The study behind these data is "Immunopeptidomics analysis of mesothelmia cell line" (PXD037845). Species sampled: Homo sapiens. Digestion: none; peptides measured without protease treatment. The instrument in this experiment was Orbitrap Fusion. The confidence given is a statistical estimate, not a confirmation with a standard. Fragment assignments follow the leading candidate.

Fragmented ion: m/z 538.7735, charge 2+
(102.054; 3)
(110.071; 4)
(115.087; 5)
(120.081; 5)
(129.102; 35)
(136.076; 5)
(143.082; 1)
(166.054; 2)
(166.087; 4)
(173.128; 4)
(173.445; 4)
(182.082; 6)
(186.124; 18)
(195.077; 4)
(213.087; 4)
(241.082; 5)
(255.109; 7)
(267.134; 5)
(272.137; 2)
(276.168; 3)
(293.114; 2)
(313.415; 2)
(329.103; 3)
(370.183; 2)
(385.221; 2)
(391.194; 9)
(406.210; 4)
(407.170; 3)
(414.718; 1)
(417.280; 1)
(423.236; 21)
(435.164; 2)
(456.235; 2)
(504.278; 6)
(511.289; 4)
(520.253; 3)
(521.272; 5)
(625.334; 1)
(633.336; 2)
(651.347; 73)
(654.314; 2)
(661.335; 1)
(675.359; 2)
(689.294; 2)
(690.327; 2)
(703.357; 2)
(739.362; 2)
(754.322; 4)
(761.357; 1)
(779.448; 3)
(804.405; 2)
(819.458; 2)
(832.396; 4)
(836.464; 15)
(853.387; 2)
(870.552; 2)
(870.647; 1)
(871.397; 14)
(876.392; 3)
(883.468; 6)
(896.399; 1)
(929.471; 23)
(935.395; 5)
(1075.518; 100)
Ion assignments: {"y1": 166.087, "y2": 267.134, "y3": 423.236, "y5": 651.347, "y6": 779.448, "y7": 836.464, "b2": 241.082, "b6": 654.314, "b8^2": 456.235, "y3-NH3": 406.210, "y4-H2O": 520.253, "y5-H2O": 633.336, "b5-H2O": 521.272, "a2": 213.087, "int LDR": 385.221, "imm(E)": 102.054, "imm(F)": 120.081}
Proposed sequence: (pyro)-QEGKLDRTF
Posterior probability: 0.99
Explained intensity: 33%
Protein match: NADH dehydrogenase [ubiquinone] 1 beta subcomplex subunit 4 (NDUFB4, O95168)
Location: 117-125
Residues the ladder does not order: Q1-E2, L5-D6